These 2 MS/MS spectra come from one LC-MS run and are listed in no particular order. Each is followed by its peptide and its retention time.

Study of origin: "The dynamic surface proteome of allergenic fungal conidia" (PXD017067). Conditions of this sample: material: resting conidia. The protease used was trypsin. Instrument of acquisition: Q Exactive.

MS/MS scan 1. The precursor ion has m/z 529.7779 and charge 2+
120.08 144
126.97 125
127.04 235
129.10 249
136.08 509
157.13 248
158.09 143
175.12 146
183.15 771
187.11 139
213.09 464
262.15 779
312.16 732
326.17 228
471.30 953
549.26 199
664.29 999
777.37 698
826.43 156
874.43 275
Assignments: 157.13 -> a2+ | 158.09 -> y1-NH3+ | 175.12 -> y1+ | 262.15 -> y2+ | 326.17 -> int PLD | 549.26 -> y5+ | 664.29 -> y6+ | 777.37 -> y7+ | 874.43 -> y8+
Proposed sequence: LAPLDTADSR
Estimated confidence: 0.99
Other contenders: none close
RT (min): 22.3

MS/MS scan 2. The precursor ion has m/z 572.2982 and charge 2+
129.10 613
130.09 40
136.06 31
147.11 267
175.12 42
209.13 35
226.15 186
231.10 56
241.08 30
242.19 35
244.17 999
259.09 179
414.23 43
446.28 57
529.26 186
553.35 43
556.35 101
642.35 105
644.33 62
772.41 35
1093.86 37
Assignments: 129.10 -> y1-H2O+ | 130.09 -> y1-NH3+ | 147.11 -> y1+ | 226.15 -> y2-H2O+ | 231.10 -> a2+ | 241.08 -> b2-H2O+ | 242.19 -> int LK | 244.17 -> y2+ | 259.09 -> b2+ | 414.23 -> int LKGD | 644.33 -> y6+
Proposed sequence: EELKGDLDPK
Estimated confidence: 0.99
Other contenders: none close
RT (min): 16.8